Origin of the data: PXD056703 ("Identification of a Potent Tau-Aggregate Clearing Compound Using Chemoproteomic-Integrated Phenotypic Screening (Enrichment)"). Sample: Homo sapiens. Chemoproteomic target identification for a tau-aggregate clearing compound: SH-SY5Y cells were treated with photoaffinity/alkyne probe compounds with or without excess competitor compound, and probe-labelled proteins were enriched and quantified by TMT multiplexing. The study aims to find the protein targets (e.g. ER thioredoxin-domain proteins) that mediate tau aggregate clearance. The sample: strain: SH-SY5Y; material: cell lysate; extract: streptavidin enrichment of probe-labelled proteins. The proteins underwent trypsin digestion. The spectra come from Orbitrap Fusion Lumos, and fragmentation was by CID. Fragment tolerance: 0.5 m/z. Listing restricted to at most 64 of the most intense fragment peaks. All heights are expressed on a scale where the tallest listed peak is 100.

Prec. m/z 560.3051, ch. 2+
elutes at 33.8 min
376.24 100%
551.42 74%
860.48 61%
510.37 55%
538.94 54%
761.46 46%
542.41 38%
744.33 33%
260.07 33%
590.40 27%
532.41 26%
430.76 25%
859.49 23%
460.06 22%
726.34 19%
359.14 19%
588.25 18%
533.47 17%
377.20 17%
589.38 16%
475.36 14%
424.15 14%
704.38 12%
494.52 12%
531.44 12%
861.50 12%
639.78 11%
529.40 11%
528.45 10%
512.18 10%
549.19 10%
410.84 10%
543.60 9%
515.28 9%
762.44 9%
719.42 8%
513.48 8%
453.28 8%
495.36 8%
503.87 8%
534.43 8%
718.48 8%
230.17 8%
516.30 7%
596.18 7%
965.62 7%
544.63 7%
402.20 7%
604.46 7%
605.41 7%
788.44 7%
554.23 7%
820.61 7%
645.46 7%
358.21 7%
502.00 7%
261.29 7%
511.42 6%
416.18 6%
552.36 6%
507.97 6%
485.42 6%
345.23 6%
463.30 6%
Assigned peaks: {"376.24": "y(1)", "475.36": "y(2)", "532.41": "y(3)", "704.38": "y(5)", "761.46": "y(6)", "860.48": "y(7)", "430.76": "y(7)²⁺", "260.07": "b(2)", "359.14": "b(3)", "416.18": "b(4)", "588.25": "b(6)", "744.33": "b(8)", "358.21": "y(1)-H2O", "515.28": "y(3)-NH3", "726.34": "b(8)-H2O", "551.42": "precursor-H2O²⁺", "377.20": "y(1) 13C", "762.44": "y(6) 13C", "861.50": "y(7) 13C"}
Peptide: MQVGGDGVK[+229.1629] (prob. 95%)
Precursor mass error: -0.0 ppm; Explained intensity: 49%; Bond coverage: 6 of 8; From protein: Neuroblast differentiation-associated protein AHNAK (AHNAK, Q09666); Measured neutral mass: 1118.596 Da